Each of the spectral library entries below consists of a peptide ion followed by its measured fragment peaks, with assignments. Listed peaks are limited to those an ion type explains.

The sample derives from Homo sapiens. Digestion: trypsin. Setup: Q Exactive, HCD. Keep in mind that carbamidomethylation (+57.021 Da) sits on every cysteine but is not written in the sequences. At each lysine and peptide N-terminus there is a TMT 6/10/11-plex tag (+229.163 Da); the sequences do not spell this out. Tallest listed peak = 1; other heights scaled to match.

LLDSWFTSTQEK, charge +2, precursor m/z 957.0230
120.081  0.09 immonium F, 159.092  0.07 immonium W, 201.123  0.03 int LD-CO, 229.118  0.02 int LD,
230.170  1.00 whole tag, 315.259  0.23 a1, 343.254  0.36 b1, 376.275  0.44 y1,
428.343  0.04 a2, 456.338  0.14 b2, 505.318  0.12 y2, 571.365  0.52 b3,
633.378  0.07 y3, 658.397  0.21 b4, 734.425  0.07 y4, 816.487  0.13 a5,
821.456  0.10 y5, 844.479  0.13 b5, 922.503  0.16 y6, 963.552  0.03 a6,
991.543  0.12 b6, 1069.574  0.12 y7, 1255.652  0.03 y8, 1342.683  0.11 y9,
1343.684  0.11 y9+i
Confidence: very high